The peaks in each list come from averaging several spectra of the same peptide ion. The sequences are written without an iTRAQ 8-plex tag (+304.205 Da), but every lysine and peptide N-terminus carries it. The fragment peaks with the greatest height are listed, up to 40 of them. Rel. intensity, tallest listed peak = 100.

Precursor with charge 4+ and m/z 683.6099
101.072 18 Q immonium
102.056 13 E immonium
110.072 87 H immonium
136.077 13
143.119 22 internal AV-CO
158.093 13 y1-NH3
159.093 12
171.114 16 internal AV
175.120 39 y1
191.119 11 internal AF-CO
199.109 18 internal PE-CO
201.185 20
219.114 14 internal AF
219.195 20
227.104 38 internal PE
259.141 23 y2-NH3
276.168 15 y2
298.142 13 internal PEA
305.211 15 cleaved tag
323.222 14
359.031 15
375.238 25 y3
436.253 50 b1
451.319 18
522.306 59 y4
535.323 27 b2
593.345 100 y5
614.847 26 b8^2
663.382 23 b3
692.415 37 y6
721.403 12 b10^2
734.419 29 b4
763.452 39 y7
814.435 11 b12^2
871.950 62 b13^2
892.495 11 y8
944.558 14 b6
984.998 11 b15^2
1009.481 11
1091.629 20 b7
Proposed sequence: MVQAPIFHVNADDPEAVAFVTR
Assignment confidence: secure, 99%
Competing matches: n/a
Modifications: only the fixed ones | Molecular formula: C116[13C]7H191N32[15N]O35S | Calculated monoisotopic mass: 2730.4106 Da | Source protein: 2-oxoglutarate dehydrogenase E1 component (sucA, P0AFG3) | Position in protein: 414-435 | Order not shown by the fragments: P5-I6, V9-N10, A11-D12

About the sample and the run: The sample originates from Escherichia coli. Tandem mass spectra were obtained by HCD.